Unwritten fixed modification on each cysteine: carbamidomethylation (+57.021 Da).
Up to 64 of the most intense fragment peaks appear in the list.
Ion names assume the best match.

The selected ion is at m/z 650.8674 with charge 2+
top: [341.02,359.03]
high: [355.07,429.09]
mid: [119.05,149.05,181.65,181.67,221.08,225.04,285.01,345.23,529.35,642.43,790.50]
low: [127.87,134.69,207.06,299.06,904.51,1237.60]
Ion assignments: 345.23 [y3 +VAR] | 529.35 [y5 +AI] | 642.43 [y6 +L] | 904.51 [y8 +DF]
Assignment: (pyro)-QALTDFLAIVAR
Assignment confidence: highly likely, 90%
PTMs: cyclisation to pyroglutamate on the N-terminus
Molecular formula: C60H97N15O17
Precursor error: +1.2 ppm
Matched intensity: 10%

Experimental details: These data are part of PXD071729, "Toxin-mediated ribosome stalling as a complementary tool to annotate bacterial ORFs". Species: Mycobacterium tuberculosis H37Rv. The enzyme used for digestion was trypsin. Instrument used: Orbitrap Eclipse.